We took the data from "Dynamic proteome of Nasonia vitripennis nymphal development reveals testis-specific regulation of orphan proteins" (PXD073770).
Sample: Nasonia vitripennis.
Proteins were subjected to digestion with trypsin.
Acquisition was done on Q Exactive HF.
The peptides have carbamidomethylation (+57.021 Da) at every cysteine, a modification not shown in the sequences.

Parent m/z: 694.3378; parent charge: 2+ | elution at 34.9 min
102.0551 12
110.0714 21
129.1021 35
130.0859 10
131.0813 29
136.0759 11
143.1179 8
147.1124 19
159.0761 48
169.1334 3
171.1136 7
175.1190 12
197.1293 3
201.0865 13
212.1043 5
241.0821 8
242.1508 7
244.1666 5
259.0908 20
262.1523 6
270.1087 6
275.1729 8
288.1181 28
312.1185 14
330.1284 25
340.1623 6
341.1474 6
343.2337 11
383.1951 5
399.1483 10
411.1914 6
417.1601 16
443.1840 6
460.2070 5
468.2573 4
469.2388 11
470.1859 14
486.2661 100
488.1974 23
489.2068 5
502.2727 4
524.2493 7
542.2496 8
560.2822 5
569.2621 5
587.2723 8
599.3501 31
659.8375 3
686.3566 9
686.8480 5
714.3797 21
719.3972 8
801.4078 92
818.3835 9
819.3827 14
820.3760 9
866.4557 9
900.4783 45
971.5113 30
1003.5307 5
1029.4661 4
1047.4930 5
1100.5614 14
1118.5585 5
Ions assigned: y1 (147.1124), y3 (275.1729), y5 (486.2661), y6 (599.3501), y7 (714.3797), y8 (801.4078), y9 (900.4783), y10 (971.5113), y11 (1100.5614), b2 (159.0761), b3 (288.1181), b4 (417.1601), b5 (488.1974), b6 (587.2723), y1-H2O (129.1021), y1-NH3 (130.0859), y5-NH3 (469.2388), b3-H2O (270.1087), b4-H2O (399.1483), b5-H2O (470.1859), a2 (131.0813), int AV-CO (143.1179), int AV (171.1136), int AE (201.0865), int PN (212.1043), int EE-H2O (241.0821), int EE (259.0908), int AEE-H2O (312.1185), int AEE (330.1284), int PNGA (340.1623), imm. E (102.0551)
Peptide call: SAEEAVSDIPNGAK
Assignment confidence: 0.99
PTMs: none
Molecular formula: C57H94N16O24
Calculated monoisotopic mass: 1386.6627 Da
Mass error: -1.2 ppm
Matched intensity: 76%
Backbone bonds with an ion: 10 of 13
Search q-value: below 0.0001
From protein: Succinyl-CoA:3-ketoacid-coenzyme A transferase (A0A7M7LMG6)
Organism: Nasonia vitripennis